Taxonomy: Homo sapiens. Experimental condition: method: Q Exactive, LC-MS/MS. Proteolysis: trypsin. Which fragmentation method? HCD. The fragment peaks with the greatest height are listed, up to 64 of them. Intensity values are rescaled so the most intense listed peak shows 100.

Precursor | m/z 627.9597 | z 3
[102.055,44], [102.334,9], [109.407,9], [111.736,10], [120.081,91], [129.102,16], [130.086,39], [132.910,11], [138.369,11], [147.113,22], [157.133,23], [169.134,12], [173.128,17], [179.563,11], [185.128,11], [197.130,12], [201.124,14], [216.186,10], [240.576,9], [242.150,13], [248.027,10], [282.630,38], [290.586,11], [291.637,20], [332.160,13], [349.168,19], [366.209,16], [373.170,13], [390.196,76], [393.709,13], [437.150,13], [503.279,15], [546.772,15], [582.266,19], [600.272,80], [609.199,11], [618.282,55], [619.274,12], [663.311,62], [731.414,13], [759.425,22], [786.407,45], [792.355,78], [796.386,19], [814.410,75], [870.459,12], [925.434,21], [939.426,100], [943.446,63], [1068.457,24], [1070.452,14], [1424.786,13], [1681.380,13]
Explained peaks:
102.055	a1
120.081	F immonium
129.102	y1-18
130.086	y1-17
147.113	y1
169.134	internal PV-28
197.130	internal PV
332.160	y5(2+)
349.168	b7-18(2+)
373.170	y3-17
390.196	y3
437.150	internal FEC(cam)
503.279	y4
600.272	b6-18
618.282	b6
663.311	y5
786.407	a8
792.355	y6
796.386	b8-18
814.410	b8
925.434	b9-18
939.426	y7
943.446	b9
1068.457	y8
Proposed sequence: EASRSSPVEFEC(cam)INEK
Posterior probability: 0.99
Chemical formula: C78H124N22O30S
Calculated monoisotopic mass: 1880.8574 Da
Error: -0.1 ppm
Explained intensity: 71%
Backbone bonds with an ion: 8 of 15
Precursor neutral mass: 1880.857 Da
Order not fixed by the main ion series: E1-S6, P7-V8, N14-E15